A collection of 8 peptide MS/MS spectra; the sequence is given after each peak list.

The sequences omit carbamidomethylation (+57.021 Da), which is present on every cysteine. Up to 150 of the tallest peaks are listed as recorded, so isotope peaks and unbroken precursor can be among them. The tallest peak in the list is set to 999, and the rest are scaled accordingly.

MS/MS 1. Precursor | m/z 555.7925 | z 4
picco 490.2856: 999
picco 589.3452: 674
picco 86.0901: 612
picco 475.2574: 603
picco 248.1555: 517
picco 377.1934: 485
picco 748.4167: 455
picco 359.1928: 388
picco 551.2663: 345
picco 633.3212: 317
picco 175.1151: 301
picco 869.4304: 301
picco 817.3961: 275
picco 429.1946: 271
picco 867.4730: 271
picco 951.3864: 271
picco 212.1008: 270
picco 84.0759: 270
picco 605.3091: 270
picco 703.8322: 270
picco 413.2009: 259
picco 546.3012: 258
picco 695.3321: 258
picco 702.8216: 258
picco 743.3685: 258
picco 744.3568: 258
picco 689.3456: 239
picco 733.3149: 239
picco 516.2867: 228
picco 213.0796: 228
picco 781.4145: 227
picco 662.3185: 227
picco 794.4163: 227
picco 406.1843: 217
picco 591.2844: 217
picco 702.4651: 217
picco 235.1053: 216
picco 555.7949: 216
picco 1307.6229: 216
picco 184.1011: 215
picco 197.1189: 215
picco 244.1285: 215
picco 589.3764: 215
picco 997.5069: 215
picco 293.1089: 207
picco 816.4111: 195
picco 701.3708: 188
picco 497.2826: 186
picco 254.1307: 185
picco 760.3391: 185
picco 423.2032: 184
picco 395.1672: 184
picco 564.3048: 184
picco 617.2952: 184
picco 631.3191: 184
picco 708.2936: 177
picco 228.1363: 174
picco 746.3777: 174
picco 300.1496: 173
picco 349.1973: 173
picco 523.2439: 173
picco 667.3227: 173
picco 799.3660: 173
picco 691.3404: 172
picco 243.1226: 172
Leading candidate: NPPNQSSNERPPSLLVIETK
Probability correct: 0.90
Taxon: Homo sapiens
Fragment assignments: 490.29 is y4 | 589.35 is y5 | 248.16 is y2 | 748.42 is y13^2+ | 359.19 is y3-18 | 551.27 is b5 | 951.39 is b9-17 | 212.10 is b2 | 555.79 is precursor^4+ | 816.41 is b15^2+ | 423.20 is b4 | 708.29 is b7-17

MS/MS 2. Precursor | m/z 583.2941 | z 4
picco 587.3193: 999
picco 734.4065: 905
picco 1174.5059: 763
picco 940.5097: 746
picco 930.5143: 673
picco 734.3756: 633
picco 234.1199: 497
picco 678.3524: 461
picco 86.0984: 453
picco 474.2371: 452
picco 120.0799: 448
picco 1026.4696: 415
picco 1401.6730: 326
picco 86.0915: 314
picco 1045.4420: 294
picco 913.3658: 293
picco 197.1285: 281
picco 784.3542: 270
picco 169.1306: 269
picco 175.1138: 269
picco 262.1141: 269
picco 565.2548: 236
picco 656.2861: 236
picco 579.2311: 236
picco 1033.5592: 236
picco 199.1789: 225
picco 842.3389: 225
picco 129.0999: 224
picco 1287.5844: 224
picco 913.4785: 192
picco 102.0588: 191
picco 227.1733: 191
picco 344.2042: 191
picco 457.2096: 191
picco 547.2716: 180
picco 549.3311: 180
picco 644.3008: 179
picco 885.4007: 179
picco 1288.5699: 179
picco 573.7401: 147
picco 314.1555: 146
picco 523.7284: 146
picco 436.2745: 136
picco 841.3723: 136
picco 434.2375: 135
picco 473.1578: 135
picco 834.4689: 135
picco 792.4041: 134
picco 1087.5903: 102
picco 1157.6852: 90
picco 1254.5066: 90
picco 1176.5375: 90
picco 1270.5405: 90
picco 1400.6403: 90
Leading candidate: NFAADHFNQEILPVFLNANR
Probability correct: 0.90
Taxon: Homo sapiens
Fragment assignments: 587.32 is y5 | 734.41 is y6 | 1174.51 is b10 | 930.51 is y8 | 234.12 is a2 | 86.10 is immonium L/I | 474.24 is y4 | 120.08 is immonium F | 1045.44 is b9 | 197.13 is int PV | 262.11 is b2 | 656.29 is b6 | 579.23 is b10-17^2+ | 199.18 is int IL-28 | 1287.58 is b11 | 913.48 is y8-17 | 227.17 is int IL | 457.21 is y4-17 | 644.30 is b11^2+ | 1270.54 is b11-17 | 1400.64 is b12

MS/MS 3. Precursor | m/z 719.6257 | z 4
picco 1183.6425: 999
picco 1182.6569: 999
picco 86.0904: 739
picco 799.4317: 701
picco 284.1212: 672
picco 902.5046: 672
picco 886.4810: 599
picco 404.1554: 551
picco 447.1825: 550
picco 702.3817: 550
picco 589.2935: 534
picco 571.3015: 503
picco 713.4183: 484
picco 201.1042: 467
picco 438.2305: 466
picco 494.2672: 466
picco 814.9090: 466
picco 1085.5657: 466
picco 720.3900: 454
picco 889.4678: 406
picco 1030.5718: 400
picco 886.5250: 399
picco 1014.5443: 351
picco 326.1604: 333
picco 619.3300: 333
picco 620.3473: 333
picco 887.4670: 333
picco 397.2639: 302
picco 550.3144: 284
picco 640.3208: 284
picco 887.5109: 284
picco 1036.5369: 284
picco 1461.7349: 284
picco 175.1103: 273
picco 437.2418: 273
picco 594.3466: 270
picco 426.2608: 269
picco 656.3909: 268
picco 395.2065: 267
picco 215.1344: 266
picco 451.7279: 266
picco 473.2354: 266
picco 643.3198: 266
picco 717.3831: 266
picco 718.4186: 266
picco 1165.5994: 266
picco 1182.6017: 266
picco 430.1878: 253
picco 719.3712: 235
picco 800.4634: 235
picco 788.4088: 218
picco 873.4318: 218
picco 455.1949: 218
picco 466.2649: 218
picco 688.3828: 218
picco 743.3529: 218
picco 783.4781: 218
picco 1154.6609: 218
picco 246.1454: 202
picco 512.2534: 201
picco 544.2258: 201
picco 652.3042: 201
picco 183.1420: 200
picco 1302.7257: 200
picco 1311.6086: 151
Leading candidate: DLPSVPPLELSVPADYPAQSPLWIDR
Probability correct: 0.90
Taxon: Homo sapiens
Fragment assignments: 799.43 is y6 | 284.12 is int PAD | 886.48 is y7 | 447.18 is int PADY | 702.38 is y5 | 589.29 is y4 | 571.30 is y4-18 | 494.27 is b5-18 | 814.91 is y14^2+ | 1085.57 is y9 | 1014.54 is y8 | 1165.60 is y10-17 | 1182.60 is y21^2+

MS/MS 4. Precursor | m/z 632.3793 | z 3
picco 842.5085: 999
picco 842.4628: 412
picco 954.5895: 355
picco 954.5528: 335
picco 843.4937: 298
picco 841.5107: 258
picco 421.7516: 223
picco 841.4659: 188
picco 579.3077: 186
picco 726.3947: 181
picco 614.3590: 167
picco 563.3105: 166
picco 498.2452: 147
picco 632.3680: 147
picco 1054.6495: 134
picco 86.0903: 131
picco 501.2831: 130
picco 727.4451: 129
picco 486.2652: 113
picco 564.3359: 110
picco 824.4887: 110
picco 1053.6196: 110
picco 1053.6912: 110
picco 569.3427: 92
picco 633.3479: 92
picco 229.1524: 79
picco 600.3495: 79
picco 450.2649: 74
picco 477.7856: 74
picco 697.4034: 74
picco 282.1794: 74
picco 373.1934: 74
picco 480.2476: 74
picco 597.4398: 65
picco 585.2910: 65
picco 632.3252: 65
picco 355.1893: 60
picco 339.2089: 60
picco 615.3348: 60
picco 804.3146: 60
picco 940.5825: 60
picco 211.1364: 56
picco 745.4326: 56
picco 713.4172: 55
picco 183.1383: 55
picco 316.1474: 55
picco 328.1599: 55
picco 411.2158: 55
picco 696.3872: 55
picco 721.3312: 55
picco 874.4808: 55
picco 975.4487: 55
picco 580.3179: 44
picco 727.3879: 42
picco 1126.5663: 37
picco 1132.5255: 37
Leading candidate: KPFGAILNLVPLAESVVK
Probability correct: 0.90
Taxon: Homo sapiens
Fragment assignments: 842.51 is y8 | 954.59 is b9 | 421.75 is y8^2+ | 614.36 is b6 | 1054.65 is y10 | 501.28 is b5 | 727.45 is b7 | 824.49 is y8-18 | 229.15 is y2-17 | 477.79 is b9^2+ | 282.18 is int PLA | 615.33 is y6-17 | 745.43 is y7 | 316.15 is int ESV

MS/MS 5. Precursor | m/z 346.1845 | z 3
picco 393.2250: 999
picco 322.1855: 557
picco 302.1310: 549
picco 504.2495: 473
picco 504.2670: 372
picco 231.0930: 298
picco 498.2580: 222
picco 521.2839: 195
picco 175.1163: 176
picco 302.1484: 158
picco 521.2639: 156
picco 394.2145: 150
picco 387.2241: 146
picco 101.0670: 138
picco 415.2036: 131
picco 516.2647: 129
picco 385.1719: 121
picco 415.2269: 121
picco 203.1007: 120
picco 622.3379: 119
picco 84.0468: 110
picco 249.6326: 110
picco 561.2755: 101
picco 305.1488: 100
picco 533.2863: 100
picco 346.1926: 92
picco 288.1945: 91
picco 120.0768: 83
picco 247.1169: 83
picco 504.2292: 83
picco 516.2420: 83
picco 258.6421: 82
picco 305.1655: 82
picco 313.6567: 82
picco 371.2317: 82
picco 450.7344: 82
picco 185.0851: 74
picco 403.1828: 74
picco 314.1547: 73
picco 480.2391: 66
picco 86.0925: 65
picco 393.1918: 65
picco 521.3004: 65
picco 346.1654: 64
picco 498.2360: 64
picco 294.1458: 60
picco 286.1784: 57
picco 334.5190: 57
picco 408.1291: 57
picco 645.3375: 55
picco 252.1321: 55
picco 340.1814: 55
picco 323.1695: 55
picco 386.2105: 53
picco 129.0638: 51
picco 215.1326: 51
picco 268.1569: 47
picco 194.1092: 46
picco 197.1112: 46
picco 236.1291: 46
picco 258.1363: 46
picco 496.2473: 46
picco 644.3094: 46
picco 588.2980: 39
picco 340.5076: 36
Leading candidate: TEALTQAFR
Probability correct: 0.99
Taxon: Homo sapiens
Fragment assignments: 393.23 is y3 | 322.19 is y2 | 302.13 is b3 | 504.25 is y4-17 | 231.09 is b2 | 498.26 is b5-18 | 521.28 is y4 | 175.12 is y1 | 387.22 is a4 | 516.26 is b5 | 415.23 is b4 | 203.10 is a2 | 622.34 is y5 | 305.17 is y2-17 | 340.18 is precursor-18^3+ | 340.51 is precursor-17^3+

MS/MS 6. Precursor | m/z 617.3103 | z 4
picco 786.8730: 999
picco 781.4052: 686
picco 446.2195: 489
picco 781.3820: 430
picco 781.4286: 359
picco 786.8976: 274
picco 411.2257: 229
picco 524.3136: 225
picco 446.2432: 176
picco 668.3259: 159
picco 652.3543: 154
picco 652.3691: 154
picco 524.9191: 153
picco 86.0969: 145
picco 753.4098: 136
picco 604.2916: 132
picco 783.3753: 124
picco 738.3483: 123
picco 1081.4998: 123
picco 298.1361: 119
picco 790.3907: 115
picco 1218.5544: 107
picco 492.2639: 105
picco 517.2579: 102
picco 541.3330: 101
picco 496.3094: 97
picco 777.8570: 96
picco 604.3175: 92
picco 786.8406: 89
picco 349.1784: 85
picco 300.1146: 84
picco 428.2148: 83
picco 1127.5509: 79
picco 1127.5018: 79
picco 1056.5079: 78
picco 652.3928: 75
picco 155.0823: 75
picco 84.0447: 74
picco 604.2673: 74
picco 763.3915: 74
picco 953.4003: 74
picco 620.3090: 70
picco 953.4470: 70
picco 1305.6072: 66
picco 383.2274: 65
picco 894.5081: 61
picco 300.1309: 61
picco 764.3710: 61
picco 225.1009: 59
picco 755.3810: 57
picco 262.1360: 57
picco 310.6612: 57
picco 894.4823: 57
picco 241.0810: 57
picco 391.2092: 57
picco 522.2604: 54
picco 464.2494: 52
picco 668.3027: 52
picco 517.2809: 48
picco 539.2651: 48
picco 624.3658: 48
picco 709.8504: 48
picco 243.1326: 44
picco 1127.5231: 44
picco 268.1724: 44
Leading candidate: LPAELQELPGLSHQYWSAPSDK
Probability correct: 0.99
Taxon: Homo sapiens
Fragment assignments: 786.87 is y14^2+ | 781.41 is b7 | 446.22 is y4 | 411.23 is b4 | 524.31 is b5 | 668.33 is int PAELQE | 652.37 is b6 | 524.92 is y14^3+ | 86.10 is immonium L/I | 753.41 is a7 | 604.29 is y6 | 738.35 is y13^2+ | 1081.50 is y9 | 1218.55 is y10 | 517.26 is y5 | 496.31 is a5 | 777.86 is y14-18^2+ | 349.18 is y3 | 428.21 is y4-18 | 155.08 is int PG | 84.04 is immonium E-18 | 763.39 is b7-18 | 953.45 is y8 | 1305.61 is y11 | 383.23 is a4 | 764.37 is b7-17 | 262.14 is y2 | 894.48 is b8 | 709.85 is y12^2+ | 243.13 is int EL

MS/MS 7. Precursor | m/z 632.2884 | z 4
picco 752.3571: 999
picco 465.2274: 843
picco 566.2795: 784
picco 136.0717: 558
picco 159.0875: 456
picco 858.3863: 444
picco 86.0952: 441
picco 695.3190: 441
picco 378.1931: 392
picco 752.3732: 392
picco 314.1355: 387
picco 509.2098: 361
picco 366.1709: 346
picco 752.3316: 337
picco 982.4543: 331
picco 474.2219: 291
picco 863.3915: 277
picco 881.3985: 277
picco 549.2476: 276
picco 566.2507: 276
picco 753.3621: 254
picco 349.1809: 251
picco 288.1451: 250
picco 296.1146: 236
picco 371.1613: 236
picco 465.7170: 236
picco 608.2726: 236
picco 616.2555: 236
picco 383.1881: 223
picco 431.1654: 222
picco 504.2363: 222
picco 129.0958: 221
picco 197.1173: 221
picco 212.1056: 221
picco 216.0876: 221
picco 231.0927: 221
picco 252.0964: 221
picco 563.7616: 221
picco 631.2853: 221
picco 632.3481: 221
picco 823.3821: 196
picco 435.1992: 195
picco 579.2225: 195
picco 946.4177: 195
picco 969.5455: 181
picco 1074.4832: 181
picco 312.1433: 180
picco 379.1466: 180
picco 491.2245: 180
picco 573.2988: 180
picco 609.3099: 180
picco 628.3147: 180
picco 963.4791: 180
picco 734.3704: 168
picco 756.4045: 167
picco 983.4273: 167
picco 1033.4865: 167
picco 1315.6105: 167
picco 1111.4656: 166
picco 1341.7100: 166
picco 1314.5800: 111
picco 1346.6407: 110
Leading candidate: VEHNQSYSQAGITETEWTSGSSK
Probability correct: 0.90
Taxon: Homo sapiens
Fragment assignments: 752.36 is y7 | 465.23 is y5 | 566.28 is y6 | 858.39 is b7 | 86.10 is immonium L/I | 695.32 is b6 | 378.19 is y4 | 509.21 is int EHNQ | 366.17 is b3 | 982.45 is y9 | 863.39 is y8-18 | 881.40 is y8 | 549.25 is y6-17 | 753.36 is y7 isotope | 608.27 is b5 | 823.38 is b15^2+

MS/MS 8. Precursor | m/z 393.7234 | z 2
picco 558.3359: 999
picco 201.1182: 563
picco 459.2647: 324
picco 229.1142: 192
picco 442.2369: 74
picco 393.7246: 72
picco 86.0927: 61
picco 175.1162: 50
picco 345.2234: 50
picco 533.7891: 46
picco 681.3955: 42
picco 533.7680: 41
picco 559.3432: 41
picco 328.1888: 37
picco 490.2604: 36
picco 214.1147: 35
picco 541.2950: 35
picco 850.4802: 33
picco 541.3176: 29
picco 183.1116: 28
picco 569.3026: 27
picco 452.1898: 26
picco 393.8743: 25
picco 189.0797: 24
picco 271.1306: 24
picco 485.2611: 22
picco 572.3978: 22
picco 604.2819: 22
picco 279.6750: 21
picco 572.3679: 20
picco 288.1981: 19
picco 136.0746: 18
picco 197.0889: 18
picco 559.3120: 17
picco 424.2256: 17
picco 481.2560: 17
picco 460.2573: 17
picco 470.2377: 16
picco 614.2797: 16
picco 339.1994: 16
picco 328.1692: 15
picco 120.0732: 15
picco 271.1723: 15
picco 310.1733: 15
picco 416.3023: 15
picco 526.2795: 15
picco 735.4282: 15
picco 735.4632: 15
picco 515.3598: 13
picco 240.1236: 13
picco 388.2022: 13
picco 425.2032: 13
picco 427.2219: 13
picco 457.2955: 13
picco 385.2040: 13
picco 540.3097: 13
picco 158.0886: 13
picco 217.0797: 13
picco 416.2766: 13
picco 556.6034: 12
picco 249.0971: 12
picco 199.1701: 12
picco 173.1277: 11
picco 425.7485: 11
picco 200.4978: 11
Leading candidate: DIVNGLR
Probability correct: 0.99
Taxon: Homo sapiens
Fragment assignments: 558.34 is y5 | 459.26 is y4 | 229.11 is b2 | 442.24 is b4 | 393.72 is precursor^2+ | 175.12 is y1 | 345.22 is y3 | 559.34 is y5 isotope | 328.19 is b3 | 541.32 is y5-17 | 279.68 is y5^2+ | 288.20 is y2 | 424.23 is b4-18 | 271.17 is y2-17 | 310.17 is b3-18 | 425.20 is b4-17

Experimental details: Origin (species): Homo sapiens. Deep one-shot shotgun proteome profiling of a human induced pluripotent stem cell line using a two-meter monolithic silica C18 capillary column without prefractionation. Measurements were done in triplicate to build a customized protein database; there are no experimental groups. Cleaved with trypsin. The measurements were made on TripleTOF 5600.